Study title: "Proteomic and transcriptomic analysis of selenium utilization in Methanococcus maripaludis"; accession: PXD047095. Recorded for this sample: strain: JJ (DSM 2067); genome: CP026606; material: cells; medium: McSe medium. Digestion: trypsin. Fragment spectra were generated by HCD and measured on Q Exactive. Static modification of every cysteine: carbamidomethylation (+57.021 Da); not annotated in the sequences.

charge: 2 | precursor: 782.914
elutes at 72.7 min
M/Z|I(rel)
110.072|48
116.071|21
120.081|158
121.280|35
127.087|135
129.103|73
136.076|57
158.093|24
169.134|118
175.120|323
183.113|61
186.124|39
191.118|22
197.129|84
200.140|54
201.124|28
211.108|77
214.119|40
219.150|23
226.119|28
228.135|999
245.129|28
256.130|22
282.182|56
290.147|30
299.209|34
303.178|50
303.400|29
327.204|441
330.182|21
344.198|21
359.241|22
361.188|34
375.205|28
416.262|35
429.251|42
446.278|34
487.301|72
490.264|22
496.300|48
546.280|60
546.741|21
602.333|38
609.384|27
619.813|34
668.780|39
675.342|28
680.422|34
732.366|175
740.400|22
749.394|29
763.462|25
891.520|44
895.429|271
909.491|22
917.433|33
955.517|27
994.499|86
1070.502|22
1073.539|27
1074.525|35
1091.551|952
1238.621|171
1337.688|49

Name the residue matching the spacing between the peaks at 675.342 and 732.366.
The residue mass of glycine (G) is 57.021, which matches the gap of 57.024.

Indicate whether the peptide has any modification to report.
None to report.

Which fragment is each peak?
175.120 -> y1 +R; 290.147 -> y2 +D; 490.264 -> y4 +SI; 675.342 -> y6 +GQ; 732.366 -> y7 +G; 895.429 -> y8 +Y; 994.499 -> y9 +V; 1091.551 -> y10 +P; 546.280 -> y10²⁺; 1238.621 -> y11 +F; 619.813 -> y11²⁺; 1337.688 -> y12 +V; 228.135 -> b2 +LN; 327.204 -> b3 +V; 158.093 -> y1-NH3; 1073.539 -> y10-H2O; 1074.525 -> y10-NH3; 211.108 -> b2-NH3; 200.140 -> a2; 299.209 -> a3; 169.134 -> internal-PV-CO; 183.113 -> internal-SI-H2O; 186.124 -> internal-NV-CO; 197.129 -> internal-PV; 201.124 -> internal-SI; 214.119 -> internal-NV; 245.129 -> internal-FP; 344.198 -> internal-VFP; 361.188 -> internal-NVF; 120.081 -> F immonium; 136.076 -> Y immonium

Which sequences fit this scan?
LNVFPVYGGQSIDR (prob. 0.99)

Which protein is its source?
RNA helicase (HNP90_001092, A0A7J9PGI7), residues 100 to 113 (not unique: other genes encoding it, 7).